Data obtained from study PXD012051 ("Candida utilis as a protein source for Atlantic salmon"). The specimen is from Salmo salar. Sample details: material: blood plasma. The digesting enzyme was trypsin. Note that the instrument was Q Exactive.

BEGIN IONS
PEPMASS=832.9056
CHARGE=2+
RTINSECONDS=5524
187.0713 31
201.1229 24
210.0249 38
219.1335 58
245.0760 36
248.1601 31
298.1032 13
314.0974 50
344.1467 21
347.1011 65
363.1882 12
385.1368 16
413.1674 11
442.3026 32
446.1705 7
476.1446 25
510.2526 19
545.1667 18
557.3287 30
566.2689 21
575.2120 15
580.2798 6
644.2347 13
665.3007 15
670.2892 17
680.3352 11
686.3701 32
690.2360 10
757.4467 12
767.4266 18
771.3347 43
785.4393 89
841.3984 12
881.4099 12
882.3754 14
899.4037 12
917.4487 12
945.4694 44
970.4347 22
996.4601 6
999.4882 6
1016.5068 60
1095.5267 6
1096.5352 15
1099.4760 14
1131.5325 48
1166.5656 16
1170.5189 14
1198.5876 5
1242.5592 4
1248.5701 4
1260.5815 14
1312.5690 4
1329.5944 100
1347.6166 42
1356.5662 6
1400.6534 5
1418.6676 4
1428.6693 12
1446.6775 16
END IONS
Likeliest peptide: KTLVDEVC[Carbamidomethyl]ADESVLS (firm)
Modified residues: carbamidomethylation on C8
Calculated mass: 1663.7975 Da
Precursor error: -0.5 ppm
Explained intensity: 63%
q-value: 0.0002
Precursor neutral mass: 1663.797 Da
Cleavage: one end was not made by the enzyme
Residues the ladder does not order: K1-V4, L14-S15
Explained peaks: 187.0713 = internal-AD | 201.1229 = y2-H2O | 219.1335 = y2 | 245.0760 = internal-DE | 344.1467 = internal-VDE | 347.1011 = internal-C[Carbamidomethyl]AD | 442.3026 = b4 | 446.1705 = internal-VC[Carbamidomethyl]AD | 476.1446 = internal-C[Carbamidomethyl]ADE | 557.3287 = b5 | 566.2689 = b10++ | 665.3007 = b12-H2O++ | 686.3701 = b6 | 757.4467 = a7 | 767.4266 = b7-H2O | 785.4393 = b7 | 945.4694 = b8 | 999.4882 = b9-NH3 | 1016.5068 = b9 | 1131.5325 = b10 | 1242.5592 = b11-H2O | 1260.5815 = b11 | 1329.5944 = b12-H2O | 1347.6166 = b12 | 1428.6693 = b13-H2O | 1446.6775 = b13